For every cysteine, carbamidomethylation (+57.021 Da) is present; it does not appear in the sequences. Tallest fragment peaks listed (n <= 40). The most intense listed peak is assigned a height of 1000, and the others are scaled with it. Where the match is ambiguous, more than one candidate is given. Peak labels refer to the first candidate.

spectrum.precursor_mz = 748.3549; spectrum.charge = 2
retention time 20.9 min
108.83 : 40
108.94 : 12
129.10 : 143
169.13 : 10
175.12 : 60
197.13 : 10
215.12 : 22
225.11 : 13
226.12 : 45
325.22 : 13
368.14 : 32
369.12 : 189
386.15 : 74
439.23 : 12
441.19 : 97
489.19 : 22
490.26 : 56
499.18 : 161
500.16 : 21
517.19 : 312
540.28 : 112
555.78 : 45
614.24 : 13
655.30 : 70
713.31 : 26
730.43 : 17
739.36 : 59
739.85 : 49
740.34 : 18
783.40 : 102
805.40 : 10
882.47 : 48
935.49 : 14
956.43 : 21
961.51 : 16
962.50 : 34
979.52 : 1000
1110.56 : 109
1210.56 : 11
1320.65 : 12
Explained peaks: 175.12: y1+ | 439.23: y3+ | 540.28: y4+ | 655.30: y5+ | 783.40: y6+ | 882.47: y7+ | 979.52: y8+ | 490.26: y8++ | 1110.56: y9+ | 555.78: y9++ | 386.15: b3+ | 517.19: b4+ | 614.24: b5+ | 713.31: b6+ | 956.43: b8+ | 961.51: y8-H2O+ | 962.50: y8-NH3+ | 368.14: b3-H2O+ | 369.12: b3-NH3+ | 499.18: b4-H2O+ | 500.16: b4-NH3+ | 489.19: a4+ | 739.85: precursor-NH3++ | 169.13: internal-PV-CO | 197.13: internal-PV | 226.12: internal-N[Ammonia-loss]K | 325.22: internal-PVK
ID: CN[Ammonia-loss]KMPVKDTTYR 0.75

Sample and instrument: Taxonomy: Homo sapiens. Sample details: material: right atrium biopsy; clinical group: mitral valve regurgitation; fraction: 2. The peptides come from proteins digested with trypsin. Data were collected with HCD fragmentation on Q Exactive.